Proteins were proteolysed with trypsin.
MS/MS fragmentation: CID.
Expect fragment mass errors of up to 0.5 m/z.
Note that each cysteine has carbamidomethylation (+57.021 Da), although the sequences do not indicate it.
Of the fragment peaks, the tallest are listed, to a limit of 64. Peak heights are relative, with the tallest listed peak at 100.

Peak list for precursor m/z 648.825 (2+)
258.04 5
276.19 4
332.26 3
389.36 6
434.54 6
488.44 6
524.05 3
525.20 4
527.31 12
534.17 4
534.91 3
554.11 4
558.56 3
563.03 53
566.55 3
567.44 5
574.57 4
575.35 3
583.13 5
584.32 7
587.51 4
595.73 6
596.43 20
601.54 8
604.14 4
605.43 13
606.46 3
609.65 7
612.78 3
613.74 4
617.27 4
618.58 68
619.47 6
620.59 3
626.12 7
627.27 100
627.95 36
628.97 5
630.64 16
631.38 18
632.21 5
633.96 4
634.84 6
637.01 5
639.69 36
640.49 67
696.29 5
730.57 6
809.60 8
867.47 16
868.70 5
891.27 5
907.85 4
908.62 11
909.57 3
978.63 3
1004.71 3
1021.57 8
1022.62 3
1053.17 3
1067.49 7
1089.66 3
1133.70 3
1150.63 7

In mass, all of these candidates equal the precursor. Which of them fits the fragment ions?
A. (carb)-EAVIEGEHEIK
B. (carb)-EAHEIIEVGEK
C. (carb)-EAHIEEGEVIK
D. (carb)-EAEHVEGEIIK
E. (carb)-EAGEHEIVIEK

E, (carb)-EAGEHEIVIEK. Match counts for b and y ions: 7 for A, 7 for B, 7 for C, 6 for D and 17 for E.

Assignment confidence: fairly high, 85%
Fragment ions:
m/z 563.03: y10(2+)
m/z 639.69: p-H2O(2+)
m/z 867.47: y7
m/z 527.31: y9(2+)
m/z 908.62: b8
m/z 809.60: b7
m/z 1021.57: b9
m/z 601.54: y5
m/z 1150.63: b10
m/z 389.36: y3
m/z 730.57: y6
m/z 488.44: y4
m/z 567.44: b5
m/z 696.29: b6
m/z 276.19: y2
m/z 978.63: y8-H2O
m/z 1022.62: b9 M+1
m/z 909.57: b8 M+1